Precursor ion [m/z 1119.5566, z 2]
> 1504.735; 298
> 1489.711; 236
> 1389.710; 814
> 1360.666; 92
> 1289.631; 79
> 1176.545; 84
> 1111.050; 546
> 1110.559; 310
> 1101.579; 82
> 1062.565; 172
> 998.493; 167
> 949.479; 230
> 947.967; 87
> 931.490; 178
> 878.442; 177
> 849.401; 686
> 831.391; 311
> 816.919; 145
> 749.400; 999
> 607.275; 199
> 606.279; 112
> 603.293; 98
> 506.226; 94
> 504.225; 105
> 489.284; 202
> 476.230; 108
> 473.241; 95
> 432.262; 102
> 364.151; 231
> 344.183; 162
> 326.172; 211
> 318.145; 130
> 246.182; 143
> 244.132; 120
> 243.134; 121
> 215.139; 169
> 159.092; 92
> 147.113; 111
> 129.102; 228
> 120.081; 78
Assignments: 120.081 is imm. F, 129.102 is y1-H2O, 147.113 is y1, 159.092 is imm. W, 215.139 is a2, 243.134 is b2, 244.132 is int DK, 246.182 is y2, 318.145 is int PYG, 326.172 is b3-H2O, 344.183 is b3, 364.151 is int TFD, 432.262 is y3, 473.241 is b4-H2O, 489.284 is y4, 504.225 is int PYGW, 506.226 is int FDKD, 603.293 is int PYGWV, 606.279 is b5, 749.400 is y6, 816.919 is y14(2+), 831.391 is b7-H2O, 849.401 is b7, 878.442 is y7, 947.967 is y16(2+), 949.479 is y8, 998.493 is y17(2+), 1062.565 is y9, 1110.559 is parent-H2O(2+), 1111.050 is parent-NH3(2+), 1176.545 is b10, 1289.631 is b11, 1360.666 is b12, 1389.710 is y12, 1489.711 is b13, 1504.735 is y13
Peptide: EITFDKDPTELAEPYGWVK (very strong)
Mods: none
Formula: C104H152N22O33
Calculated mass: 2237.0892 Da
Share of listed intensity explained: 93%
Backbone bonds with an ion: 13 of 18
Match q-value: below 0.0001
Protein: Type-2 serine--tRNA ligase (serS, O30520)
Residues: 188-206
Taxon: Methanococcus maripaludis
Measured neutral mass: 2237.099 Da

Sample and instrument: The study covers Nitratidesulfovibrio vulgaris str. Hildenborough and Methanococcus maripaludis S2. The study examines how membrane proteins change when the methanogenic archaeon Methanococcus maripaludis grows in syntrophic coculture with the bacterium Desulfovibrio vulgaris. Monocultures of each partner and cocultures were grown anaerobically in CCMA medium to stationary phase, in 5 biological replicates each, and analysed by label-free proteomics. Conditions of this sample: treatment: monoculture; material: whole cells; medium: CCMA medium, anaerobic, 37 °C; time: stationary phase. Digestion protease: trypsin. Which instrument and fragmentation? Orbitrap Exploris 480 and HCD.